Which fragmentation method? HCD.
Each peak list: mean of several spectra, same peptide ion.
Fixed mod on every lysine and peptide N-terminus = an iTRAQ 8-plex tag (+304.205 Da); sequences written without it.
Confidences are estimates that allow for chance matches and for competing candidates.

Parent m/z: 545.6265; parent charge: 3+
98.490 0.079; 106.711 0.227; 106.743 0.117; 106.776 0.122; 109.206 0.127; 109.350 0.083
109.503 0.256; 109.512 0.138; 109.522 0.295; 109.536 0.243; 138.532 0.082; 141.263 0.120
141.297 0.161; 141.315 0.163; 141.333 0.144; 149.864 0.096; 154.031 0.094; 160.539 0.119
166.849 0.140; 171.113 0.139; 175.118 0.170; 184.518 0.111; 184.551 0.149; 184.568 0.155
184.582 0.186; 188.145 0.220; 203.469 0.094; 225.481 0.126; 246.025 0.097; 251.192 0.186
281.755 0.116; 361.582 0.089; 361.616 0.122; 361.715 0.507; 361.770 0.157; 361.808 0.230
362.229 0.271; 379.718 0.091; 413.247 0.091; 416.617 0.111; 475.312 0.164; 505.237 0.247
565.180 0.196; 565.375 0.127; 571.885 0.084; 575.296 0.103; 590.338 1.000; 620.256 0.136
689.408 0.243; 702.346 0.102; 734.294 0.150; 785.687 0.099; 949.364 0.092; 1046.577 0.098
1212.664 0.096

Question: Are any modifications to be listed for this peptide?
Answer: No reportable modification.

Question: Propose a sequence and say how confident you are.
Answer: GIDVVLNDESNR
Estimated probability: 99%

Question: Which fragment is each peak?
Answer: b3 = 590.338, b1 = 362.229, y4 = 505.237, b4 = 689.408, y1 = 175.118, b2 = 475.312, y6 = 734.294, y5 = 620.256

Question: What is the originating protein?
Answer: Heat shock 70 kDa protein 14 (HSP70-14, Q9S7C0), residues 22 to 33; it is shared, with other genes numbering 1.

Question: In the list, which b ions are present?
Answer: b1, b2, b3 and b4.

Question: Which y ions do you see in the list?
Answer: y1, y4, y5 and y6.

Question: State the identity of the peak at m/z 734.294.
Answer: Identity of m/z 734.294: y6 - the last 6 residues (NDESNR), charge 1+.